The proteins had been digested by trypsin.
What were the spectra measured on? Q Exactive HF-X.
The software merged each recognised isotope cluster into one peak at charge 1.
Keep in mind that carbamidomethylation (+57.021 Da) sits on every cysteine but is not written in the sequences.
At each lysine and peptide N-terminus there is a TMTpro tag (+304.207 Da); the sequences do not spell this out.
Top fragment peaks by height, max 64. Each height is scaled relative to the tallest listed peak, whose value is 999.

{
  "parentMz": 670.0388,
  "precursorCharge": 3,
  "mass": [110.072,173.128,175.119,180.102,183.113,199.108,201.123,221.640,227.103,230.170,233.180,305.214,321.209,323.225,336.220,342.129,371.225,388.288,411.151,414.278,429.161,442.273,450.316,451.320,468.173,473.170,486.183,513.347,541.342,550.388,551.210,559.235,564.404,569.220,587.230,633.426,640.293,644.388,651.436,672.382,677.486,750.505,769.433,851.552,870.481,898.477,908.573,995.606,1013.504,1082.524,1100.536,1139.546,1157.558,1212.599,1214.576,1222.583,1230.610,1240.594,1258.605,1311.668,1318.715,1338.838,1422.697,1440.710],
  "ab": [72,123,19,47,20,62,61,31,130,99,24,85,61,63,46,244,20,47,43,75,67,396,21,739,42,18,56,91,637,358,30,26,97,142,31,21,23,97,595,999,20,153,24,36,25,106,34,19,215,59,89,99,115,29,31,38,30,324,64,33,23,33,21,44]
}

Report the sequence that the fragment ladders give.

Neutral precursor mass: 2007.095 Da, from m/z 670.0388 at charge 3+.

y series | from C-terminus | start H2O + H+ (19.018):
y1 451.320: +432.302 = K(+304.21)
y2 550.388: +99.068 = V
y3 651.436: +101.048 = T
y4 750.505: +99.069 = V
y5 851.552: +101.047 = T
y6 908.573: +57.021 = G
y7 995.606: +87.033 = S
From the last y ion up to MH+: 1012.50 = a gap that this step does not resolve

b ladder as read from the N-terminus, with a proton (1.007) as the base:
b1 442.273: +441.266 = H with the terminal +304.21
b2 541.342: +99.069 = V
b3 672.382: +131.040 = M
b4 769.433: +97.051 = P
b5 898.477: +129.044 = E
b6 1013.504: +115.027 = D
b7 1100.536: +87.032 = S
b8 1157.558: +57.022 = G
b9 1258.605: +101.047 = T

Peptide: HVMPEDSGTVTVK | calculated mass: 2007.096 Da.

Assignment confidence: confident, 99%
Fragment ions:
110.072	imm. H
173.128	TV-CO internal
183.113	TV-H2O internal
199.108	PE-CO internal
201.123	TV internal
221.640	b1^2
227.103	PE internal
305.214	whole tag
342.129	PED internal
414.278	a1
429.161	PEDS internal
442.273	b1
451.320	y1
473.170	MPED internal
486.183	PEDSG internal
513.347	a2
541.342	b2
550.388	y2
587.230	PEDSGT internal
633.426	y3-H2O
644.388	a3
651.436	y3
672.382	b3
750.505	y4
769.433	b4
851.552	y5
870.481	a5
898.477	b5
908.573	y6
995.606	y7
1013.504	b6
1082.524	b7-H2O
1100.536	b7
1139.546	b8-H2O
1157.558	b8
1230.610	a9
1240.594	b9-H2O
1258.605	b9
1318.715	y10-H2O
1440.710	b11-H2O